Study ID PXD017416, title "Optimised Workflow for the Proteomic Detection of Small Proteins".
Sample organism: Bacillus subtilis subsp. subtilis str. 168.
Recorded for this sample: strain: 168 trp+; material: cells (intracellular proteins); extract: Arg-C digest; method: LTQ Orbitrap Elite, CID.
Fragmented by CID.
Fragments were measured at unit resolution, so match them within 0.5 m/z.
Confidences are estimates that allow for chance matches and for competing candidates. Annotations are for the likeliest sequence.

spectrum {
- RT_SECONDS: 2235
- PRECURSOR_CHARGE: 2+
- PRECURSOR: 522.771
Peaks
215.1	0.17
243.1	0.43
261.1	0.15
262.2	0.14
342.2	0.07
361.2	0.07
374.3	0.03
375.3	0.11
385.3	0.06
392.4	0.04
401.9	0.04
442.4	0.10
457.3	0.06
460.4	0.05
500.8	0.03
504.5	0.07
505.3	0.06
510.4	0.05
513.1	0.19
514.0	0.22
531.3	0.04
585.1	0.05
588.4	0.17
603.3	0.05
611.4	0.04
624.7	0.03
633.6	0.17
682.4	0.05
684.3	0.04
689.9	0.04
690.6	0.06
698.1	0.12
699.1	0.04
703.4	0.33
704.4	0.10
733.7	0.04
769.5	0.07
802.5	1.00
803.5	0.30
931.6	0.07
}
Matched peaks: 802.5 (y7) | 243.1 (b2) | 703.4 (y6) | 803.5 (y7 isotope) | 514.0 (p-H2O 2+) | 588.4 (y5) | 215.1 (a2) | 704.4 (y6 isotope) | 342.2 (b3) | 931.6 (y8) | 361.2 (y2) | 684.3 (b7) | 401.9 (y7 2+) | 531.3 (y4)
Shortlist:
- IEVDGGIWR | 0.90
Modified residues: none
Molecular formula: C47H73N13O14
Calculated mass: 1043.5400 Da
Matched intensity: 62%
From protein: Elongation factor P (efp, P49778)
Species: Bacillus subtilis
Cleavage: one end was not made by the enzyme
Stretches of unproven order: G6-I7, W8-R9